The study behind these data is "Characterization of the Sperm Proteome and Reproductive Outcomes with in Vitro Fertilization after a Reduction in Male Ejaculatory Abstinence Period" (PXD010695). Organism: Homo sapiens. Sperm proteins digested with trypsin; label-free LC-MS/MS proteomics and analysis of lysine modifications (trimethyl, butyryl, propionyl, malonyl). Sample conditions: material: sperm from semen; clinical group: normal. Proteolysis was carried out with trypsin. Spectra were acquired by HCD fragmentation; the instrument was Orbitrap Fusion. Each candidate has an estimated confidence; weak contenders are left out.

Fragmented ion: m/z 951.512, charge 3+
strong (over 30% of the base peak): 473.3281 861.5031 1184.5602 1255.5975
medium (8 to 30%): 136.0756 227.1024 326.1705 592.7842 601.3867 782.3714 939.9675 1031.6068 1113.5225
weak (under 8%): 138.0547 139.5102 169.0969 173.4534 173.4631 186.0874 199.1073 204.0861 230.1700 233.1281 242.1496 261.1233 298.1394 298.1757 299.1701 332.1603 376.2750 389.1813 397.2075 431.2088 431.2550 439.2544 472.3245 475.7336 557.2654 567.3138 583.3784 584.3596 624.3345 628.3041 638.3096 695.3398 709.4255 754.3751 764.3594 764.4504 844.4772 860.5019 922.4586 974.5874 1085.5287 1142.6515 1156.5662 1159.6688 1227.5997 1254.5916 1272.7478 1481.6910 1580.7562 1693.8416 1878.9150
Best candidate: (tmt)-TFC(cam)GSPAYAAPEVLQGIPYQPK(tmt)
Est. probability: 99%
Modified residues: a TMT 6/10/11-plex tag on the N-terminus, carbamidomethylation on C3 and a TMT 6/10/11-plex tag on K22
Formula: C126[13C]8H204N28[15N]2O36S
Cleavages seen: 15 of 21
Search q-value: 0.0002
Protein match: Testis-specific serine/threonine-protein kinase 1 (TSSK1B, Q9BXA7)
Taxon: Homo sapiens
Stretches of unproven order: T1-G4, P6-Y8, P11-E12
Fragment assignments:
y1	376.2750
y2	473.3281
y3	601.3867
y4	764.4504
y5	861.5031
y5(2+)	431.2550
y6	974.5874
y7	1031.6068
y8	1159.6688
y9	1272.7478
b4	695.3398
b5	782.3714
b8	1113.5225
b9	1184.5602
b10	1255.5975
b12	1481.6910
b13	1580.7562
b14	1693.8416
b16	1878.9150
y3-18	583.3784
y3-17	584.3596
y5-17	844.4772
b5-18	764.3594
a5	754.3751
a8	1085.5287
a9	1156.5662
a10	1227.5997
PA internal	169.0969
QG internal	186.0874
PE-28 internal	199.1073
PE internal	227.1024
PY-28 internal	233.1281
LQ internal	242.1496
PY internal	261.1233
APE internal	298.1394
LQG internal	299.1701
PEV internal	326.1705
PAY internal	332.1603
PYQ internal	389.1813
APEV internal	397.2075
PEVL internal	439.2544
PEVLQ internal	567.3138
PEVLQG internal	624.3345
imm. Y	136.0756
cleaved tag	230.1700